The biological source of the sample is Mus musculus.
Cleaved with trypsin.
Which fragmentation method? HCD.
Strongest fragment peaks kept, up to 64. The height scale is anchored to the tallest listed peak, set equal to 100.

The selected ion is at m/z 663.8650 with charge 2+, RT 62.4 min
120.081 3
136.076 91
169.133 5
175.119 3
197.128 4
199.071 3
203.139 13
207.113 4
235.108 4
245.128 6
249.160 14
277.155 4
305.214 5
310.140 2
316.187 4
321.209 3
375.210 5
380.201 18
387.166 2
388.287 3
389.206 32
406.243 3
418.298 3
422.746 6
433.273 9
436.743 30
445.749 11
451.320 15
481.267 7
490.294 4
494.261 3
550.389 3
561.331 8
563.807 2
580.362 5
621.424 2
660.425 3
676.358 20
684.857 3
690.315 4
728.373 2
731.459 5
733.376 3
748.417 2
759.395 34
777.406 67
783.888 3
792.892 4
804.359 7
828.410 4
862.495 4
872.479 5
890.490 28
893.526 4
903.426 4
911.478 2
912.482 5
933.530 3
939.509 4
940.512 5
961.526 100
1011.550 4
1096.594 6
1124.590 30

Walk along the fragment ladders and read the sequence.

The precursor ion at m/z 663.8650 carries charge 2+, so its neutral mass is 1325.715 Da.

The b ions, taken from the N-terminus, build up from a proton (1.007):
b1 433.273: +432.266 = Q with the terminal +304.21
b2 490.294: +57.021 = G
b3 561.331: +71.037 = A
b4 676.358: +115.027 = D
b5 777.406: +101.048 = T
b6 890.490: +113.084 = L/I
b7 961.526: +71.036 = A
b8 1124.590: +163.064 = Y
Subtract the last b ion from the whole peptide (MH+, less water): 184.12 = tentatively A + L/I, order unknown

Putting the steps together: (+304.21)-QGADTLAY{184.12}. This is not a full sequence. I and L are not distinguished.

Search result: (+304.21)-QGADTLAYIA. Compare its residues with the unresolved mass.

184.12 = IA (calculated 184.121)
Whole peptide: calculated 1325.715 Da, measured 1325.715.

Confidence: confident, 99%
Interpreted peaks:
  961.526 b7+
  136.076 imm. Y
  777.406 b5+
  759.395 b5-H2O+
  1124.590 b8+
  890.490 b6+
  676.358 b4+
  249.160 internal YI-CO
  203.139 y2+
  433.273 b1+
  561.331 b3+
  1096.594 a8+
  305.214 intact tag
  872.479 b6-H2O+
  277.155 internal YI
  862.495 a6+
  490.294 b2+
  235.108 internal AY
  207.113 internal AY-CO
  933.530 a7+